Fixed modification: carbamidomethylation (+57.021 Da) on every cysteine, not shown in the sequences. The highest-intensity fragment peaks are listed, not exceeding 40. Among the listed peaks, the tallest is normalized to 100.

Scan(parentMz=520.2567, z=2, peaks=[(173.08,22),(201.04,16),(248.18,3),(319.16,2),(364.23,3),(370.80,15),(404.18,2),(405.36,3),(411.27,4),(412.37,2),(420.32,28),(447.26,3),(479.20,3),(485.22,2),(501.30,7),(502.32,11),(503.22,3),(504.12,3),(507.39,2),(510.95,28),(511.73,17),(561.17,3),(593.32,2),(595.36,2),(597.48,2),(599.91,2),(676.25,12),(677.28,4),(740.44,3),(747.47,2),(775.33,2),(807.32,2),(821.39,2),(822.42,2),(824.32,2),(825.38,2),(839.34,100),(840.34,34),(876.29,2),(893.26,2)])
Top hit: SIYDNAQTK
Confidence in the match: 99%
Molecular formula: C44H70N12O17 | Calculated mass: 1038.4982 Da | Precursor error: +0.6 ppm | Intensity explained: 75%
Fragment annotation: a2 (173.08), b2 (201.04), y2 (248.18), b3 (364.23), y7^2 (420.32), y4 (447.26), b4 (479.20), precursor-18^2 (510.95), y5 (561.17), b5 (593.32), y6 (676.25), y6 M+1 (677.28), b7-17 (775.33), y7-18 (821.39), y7-17 (822.42), y7 (839.34), y7 M+1 (840.34), b8-17 (876.29), b8 (893.26)

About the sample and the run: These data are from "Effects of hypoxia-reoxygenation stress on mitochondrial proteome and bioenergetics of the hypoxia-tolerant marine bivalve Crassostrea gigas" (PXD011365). Sampled organism(s): Magallana gigas. Conditions of this sample: material: gill mitochondria; extract: phosphoprotein-enriched mitochondrial proteins. The digest was prepared with trypsin. Fragments were measured at unit resolution, so match them within 0.5 m/z.